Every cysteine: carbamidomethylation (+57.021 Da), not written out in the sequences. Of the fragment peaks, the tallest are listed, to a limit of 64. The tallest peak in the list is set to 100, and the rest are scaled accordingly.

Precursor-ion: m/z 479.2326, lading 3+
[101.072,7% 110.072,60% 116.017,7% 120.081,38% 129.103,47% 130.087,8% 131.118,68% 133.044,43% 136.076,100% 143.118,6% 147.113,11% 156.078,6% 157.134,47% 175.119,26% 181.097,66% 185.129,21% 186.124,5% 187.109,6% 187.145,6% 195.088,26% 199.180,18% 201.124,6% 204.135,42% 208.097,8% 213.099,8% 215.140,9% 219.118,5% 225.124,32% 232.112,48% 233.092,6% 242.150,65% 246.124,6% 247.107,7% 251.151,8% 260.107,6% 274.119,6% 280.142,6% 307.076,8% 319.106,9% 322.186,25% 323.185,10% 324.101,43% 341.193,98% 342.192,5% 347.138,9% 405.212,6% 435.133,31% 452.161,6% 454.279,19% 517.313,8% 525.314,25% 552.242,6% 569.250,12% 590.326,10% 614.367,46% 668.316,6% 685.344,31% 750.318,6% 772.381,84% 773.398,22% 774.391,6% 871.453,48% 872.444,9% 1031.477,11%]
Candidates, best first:
#1 LQYCVSCAIHGK: confident, 99%
Molecular formula: C61H98N18O18S2
Calculated monoisotopic mass: 1434.6748 Da
Error: +0.8 ppm
Intensity explained: 68%
Cleavages seen: 10 of 11
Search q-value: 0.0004
Protein match: 40S ribosomal protein S26 (SMACR_06072, A0A8S8ZMN0)
Protein positions: 71-82
Residues whose order the peaks leave open: L1-Q2
Peak assignments: 147.113: y1, 204.135: y2, 341.193: y3, 454.279: y4, 525.314: y5, 685.344: y6, 772.381: y7, 871.453: y8, 1031.477: y9, 242.150: b2, 405.212: b3, 129.103: y1-H2O, 130.087: y1-NH3, 186.124: y2-H2O, 187.109: y2-NH3, 323.185: y3-H2O, 668.316: y6-NH3, 225.124: b2-NH3, 157.134: internal-AI-CO, 185.129: internal-AI, 195.088: internal-HG, 232.112: internal-CV-CO, 251.151: internal-IH, 260.107: internal-CV, 319.106: internal-SCA, 322.186: internal-AIH, 324.101: internal-YC, 347.138: internal-CVS, 452.161: internal-QYC, 101.072: imm(Q), 110.072: imm(H), 133.044: imm(C(cam)), 136.076: imm(Y)

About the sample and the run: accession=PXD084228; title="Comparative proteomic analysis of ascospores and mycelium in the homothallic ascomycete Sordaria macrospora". The sample analysed here came from Sordaria macrospora. Experimental condition: genotype: wild type; medium: SWG medium. The protease here was trypsin. For these measurements the instrument was Q Exactive HF and fragmentation was done by HCD.